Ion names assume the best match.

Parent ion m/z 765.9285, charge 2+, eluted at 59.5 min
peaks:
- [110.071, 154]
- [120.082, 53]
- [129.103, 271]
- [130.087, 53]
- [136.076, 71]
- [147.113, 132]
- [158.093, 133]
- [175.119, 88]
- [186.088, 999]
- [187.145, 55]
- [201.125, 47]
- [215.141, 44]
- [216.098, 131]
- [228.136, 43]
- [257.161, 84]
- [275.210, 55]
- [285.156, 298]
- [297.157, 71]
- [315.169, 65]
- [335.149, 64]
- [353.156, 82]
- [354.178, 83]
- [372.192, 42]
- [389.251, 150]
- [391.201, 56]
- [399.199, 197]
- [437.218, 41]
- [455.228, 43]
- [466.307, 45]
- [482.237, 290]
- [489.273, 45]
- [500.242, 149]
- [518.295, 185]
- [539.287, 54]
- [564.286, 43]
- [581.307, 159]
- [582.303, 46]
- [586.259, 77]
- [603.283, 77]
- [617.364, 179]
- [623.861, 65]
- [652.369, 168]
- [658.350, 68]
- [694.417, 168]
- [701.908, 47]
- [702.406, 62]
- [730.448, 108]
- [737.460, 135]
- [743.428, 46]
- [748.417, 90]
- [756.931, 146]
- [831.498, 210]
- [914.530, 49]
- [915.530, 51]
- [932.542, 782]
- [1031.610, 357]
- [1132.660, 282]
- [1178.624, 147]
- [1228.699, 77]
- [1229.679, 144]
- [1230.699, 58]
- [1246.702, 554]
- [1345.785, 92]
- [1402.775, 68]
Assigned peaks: 147.113 is y1 +K | 275.210 is y2 +K | 389.251 is y3 +N | 518.295 is y4 +E | 617.364 is y5 +V | 730.448 is y6 +L | 831.498 is y7 +T | 932.542 is y8 +T | 1031.610 is y9 +V | 1132.660 is y10 +T | 1246.702 is y11 +N | 623.861 is y11++ | 186.088 is b2 +(cam)-AG | 285.156 is b3 +V | 399.199 is b4 +N | 129.103 is y1-H2O | 130.087 is y1-NH3 | 914.530 is y8-H2O | 1228.699 is y11-H2O | 1229.679 is y11-NH3 | 482.237 is b5-H2O | 581.307 is b6-H2O | 158.093 is a2 | 257.161 is a3 | 756.931 is precursor-H2O++ | 187.145 is internal TL-CO | 201.125 is internal TV | 215.141 is internal TL | 216.098 is internal NT | 297.157 is internal VNT-H2O | 315.169 is internal VNT | 915.530 is y8-H2O isotope
Possible peptides: {"(cam)-AGVNTVTTLVENKK": "fair, 75%"}

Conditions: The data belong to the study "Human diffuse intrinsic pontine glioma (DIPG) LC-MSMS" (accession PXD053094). Source organism: Homo sapiens. The digest was prepared with trypsin. Instrument used: Q Exactive HF. Fragmentation used: HCD.